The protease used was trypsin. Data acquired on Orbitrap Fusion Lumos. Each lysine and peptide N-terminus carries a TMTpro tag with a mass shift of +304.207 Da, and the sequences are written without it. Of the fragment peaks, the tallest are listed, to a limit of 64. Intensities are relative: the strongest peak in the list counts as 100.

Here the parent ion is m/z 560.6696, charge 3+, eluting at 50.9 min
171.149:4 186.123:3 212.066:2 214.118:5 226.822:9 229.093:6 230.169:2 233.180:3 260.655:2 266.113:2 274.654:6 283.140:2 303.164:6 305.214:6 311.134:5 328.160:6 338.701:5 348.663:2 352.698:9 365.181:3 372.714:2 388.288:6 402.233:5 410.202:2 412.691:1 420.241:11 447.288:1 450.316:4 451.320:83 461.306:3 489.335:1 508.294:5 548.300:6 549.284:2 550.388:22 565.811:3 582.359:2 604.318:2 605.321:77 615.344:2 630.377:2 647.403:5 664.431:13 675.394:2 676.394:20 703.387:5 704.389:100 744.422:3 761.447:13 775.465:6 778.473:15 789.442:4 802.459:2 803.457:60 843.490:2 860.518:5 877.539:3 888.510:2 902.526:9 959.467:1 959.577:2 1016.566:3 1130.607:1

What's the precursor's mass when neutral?
(m/z − 1.00728) × 3 = 1678.987 Da.

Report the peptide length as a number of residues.
10 amino acid residues.

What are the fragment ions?
internal VN-CO at 186.123; internal VN at 214.118; internal NN at 229.093; cleaved tag at 305.214; internal VNN at 328.160; b1 at 420.241; y1 at 451.320; b2 at 548.300; y2 at 550.388; b3 at 605.321; y3-NH3 at 647.403; y3 at 664.431; a4 at 676.394; b4 at 704.389; y4-NH3 at 761.447; a5 at 775.465; y4 at 778.473; b5 at 803.457; y5-NH3 at 860.518; y5 at 877.539; b6 at 902.526; y6-NH3 at 959.577; b7 at 1016.566; b8 at 1130.607

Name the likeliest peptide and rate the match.
DQGVVVNNVK
Chance of being right: 0.99
Other possibilities: none